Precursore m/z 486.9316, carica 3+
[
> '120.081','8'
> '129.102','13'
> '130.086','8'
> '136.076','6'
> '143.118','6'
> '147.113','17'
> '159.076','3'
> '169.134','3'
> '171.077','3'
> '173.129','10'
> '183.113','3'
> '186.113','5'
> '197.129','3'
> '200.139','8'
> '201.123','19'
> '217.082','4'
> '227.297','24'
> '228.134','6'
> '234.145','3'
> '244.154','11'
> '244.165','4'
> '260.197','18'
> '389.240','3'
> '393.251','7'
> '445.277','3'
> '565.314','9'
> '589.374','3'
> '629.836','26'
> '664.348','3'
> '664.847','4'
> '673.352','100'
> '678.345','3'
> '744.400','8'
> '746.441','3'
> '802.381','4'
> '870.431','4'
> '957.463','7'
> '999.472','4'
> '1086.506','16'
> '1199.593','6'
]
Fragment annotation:
y1-18	129.102
y1-17	130.086
y1	147.113
a2	173.129
b2-18	183.113
b2	201.123
internal-SE	217.082
y2	260.197
y3	389.240
y9^2+	565.314
y10^2+	629.836
y11-18^2+	664.348
y11-18^2+ 13C	664.847
y11^2+	673.352
b10	1199.593
Candidate: ISELERNVEELK [almost certain, 99%]
Chemical formula: C62H107N17O23
Monoisotopic mass: 1457.7726 Da
Precursor error: +0.3 ppm
Bonds covered: 6 of 11
Protein match: Laminin subunit beta-1 (LAMB1, P07942)
Residues: 1648-1659
Organism: Homo sapiens
Precursor neutral mass: 1457.773 Da

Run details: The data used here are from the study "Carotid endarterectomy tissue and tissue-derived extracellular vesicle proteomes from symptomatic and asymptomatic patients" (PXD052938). The sample originates from Homo sapiens. Digest: trypsin. Note that the data were acquired on Orbitrap Exploris 480 with HCD fragmentation.